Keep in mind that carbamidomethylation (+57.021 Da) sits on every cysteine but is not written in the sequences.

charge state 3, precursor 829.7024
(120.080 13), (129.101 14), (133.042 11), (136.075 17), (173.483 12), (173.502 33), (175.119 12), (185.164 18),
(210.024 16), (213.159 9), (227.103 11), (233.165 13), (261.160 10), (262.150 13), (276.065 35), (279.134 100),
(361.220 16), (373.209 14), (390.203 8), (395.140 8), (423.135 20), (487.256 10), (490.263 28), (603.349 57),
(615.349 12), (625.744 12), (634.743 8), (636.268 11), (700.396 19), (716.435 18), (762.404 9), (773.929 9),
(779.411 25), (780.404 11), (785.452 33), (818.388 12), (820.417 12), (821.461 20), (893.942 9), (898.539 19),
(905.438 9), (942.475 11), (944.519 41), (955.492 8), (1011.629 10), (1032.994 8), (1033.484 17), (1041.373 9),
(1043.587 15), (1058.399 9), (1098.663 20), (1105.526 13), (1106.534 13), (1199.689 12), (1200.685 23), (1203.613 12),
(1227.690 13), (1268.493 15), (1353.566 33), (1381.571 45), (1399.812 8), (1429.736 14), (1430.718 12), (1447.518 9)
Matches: {"CN(+0.98)FYDNKDPECVNNLLEVSR": "99%"}
PTMs: deamidation on N2
Molecular formula: C104H159N29O38S2
Theoretical neutral mass: 2486.0842 Da
Error: +0.5 ppm
Protein: Lysosomal protective protein (Ctsa, P16675)
Residues: 241-260
Order taken from the database: C1-N2, Y4-D5, N6-D8, P9-E10
Fragment assignments: 120.080 Imm-F, 133.042 a1+, 136.075 Imm-Y, 175.119 y1+, 262.150 y2+, 276.065 b2+, 361.220 y3+, 395.140 a3+, 423.135 b3+, 490.263 y4+, 603.349 y5+, 716.435 y6+, 893.942 y15++, 944.519 y8+, 1032.994 y17++, 1041.373 b8-NH3+, 1043.587 y9+, 1058.399 b8+, 1106.534 y18++, 1203.613 y10+, 1429.736 y12+

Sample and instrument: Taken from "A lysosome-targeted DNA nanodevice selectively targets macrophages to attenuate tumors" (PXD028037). Organism: Mus musculus. Proteolytic enzyme: trypsin. Instrument = Orbitrap Fusion Lumos; fragmentation = HCD.